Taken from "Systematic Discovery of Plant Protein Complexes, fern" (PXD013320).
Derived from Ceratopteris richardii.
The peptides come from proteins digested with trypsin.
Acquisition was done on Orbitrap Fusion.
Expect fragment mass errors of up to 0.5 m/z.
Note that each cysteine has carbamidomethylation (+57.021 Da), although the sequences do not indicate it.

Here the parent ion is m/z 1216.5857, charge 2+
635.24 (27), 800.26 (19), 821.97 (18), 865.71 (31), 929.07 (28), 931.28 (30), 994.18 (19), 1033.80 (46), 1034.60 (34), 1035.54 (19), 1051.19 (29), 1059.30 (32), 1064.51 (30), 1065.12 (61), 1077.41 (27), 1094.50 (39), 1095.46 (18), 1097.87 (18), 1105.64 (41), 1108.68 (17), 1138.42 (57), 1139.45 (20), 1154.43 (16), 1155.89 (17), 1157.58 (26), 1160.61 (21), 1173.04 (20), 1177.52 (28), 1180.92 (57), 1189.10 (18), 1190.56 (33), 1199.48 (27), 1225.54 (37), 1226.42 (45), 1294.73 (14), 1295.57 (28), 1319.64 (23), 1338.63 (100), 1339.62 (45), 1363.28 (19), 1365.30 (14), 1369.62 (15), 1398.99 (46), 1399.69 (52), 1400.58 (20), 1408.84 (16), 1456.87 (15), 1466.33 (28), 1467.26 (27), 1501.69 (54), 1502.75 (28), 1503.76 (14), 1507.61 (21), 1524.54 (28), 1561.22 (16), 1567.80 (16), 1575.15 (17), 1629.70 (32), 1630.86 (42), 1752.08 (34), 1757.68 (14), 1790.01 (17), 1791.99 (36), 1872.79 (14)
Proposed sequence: VGFEELQQYISSWTETANTTK (confidence 99%)
Modifications: none | Calculated mass: 2431.1543 Da | Error: +1.0 ppm | Bond coverage: 9 of 20 | Protein match: assimilatory sulfite reductase (ferredoxin) (KP509_16G077400, A0A8T2T4Q0) | Neutral mass: 2431.157 Da | Order taken from the database: V1-F3, E4-L6, S12-W13, T14-E15, T16-K21
Assignments:
635.24  y6
1138.42  y10
1225.54  y11
1338.63  y12
1501.69  y13
1629.70  y14
1757.68  y15
1065.12  y18^2
931.28  b8
1094.50  b9
1294.73  b11
1567.80  b13
1077.41  b9-NH3
1190.56  b10-NH3
1095.46  b9 M+1
1139.45  y10 M+1
1339.62  y12 M+1
1502.75  y13 M+1